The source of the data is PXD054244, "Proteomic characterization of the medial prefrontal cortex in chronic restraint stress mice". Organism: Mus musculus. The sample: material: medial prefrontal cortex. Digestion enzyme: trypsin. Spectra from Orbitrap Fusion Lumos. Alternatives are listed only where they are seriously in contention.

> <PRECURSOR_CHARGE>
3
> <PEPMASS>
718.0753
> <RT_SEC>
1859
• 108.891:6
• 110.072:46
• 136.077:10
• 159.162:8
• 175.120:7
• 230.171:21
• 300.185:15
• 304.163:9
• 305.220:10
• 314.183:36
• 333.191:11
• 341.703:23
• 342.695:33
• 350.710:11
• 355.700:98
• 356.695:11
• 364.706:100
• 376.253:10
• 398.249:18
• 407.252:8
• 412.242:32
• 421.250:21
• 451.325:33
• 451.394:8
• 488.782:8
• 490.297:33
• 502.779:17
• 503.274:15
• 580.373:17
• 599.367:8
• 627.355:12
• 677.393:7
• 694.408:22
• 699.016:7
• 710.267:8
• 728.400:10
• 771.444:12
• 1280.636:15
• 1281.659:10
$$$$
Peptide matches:
  (+304.21)-ANHTIYINNLNEK(+304.21) (prob. 0.99)
PTMs: a TMTpro tag on the N-terminus and a TMTpro tag on K13; Chemical formula: C83[13C]14H156N22[15N]4O28; Matched intensity: 64%; Bonds covered: 9 of 12; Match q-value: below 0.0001
Peak assignments:
m/z 110.072: Imm-H
m/z 136.077: Imm-Y
m/z 314.183: b_3^2
m/z 355.700: b_4-H2O^2
m/z 364.706: b_4^2
m/z 376.253: b_1
m/z 412.242: b_5-H2O^2
m/z 421.250: b_5^2
m/z 451.325: y_1
m/z 490.297: b_2
m/z 502.779: b_6^2
m/z 580.373: y_2
m/z 599.367: a_3
m/z 627.355: b_3
m/z 694.408: y_3
m/z 728.400: b_4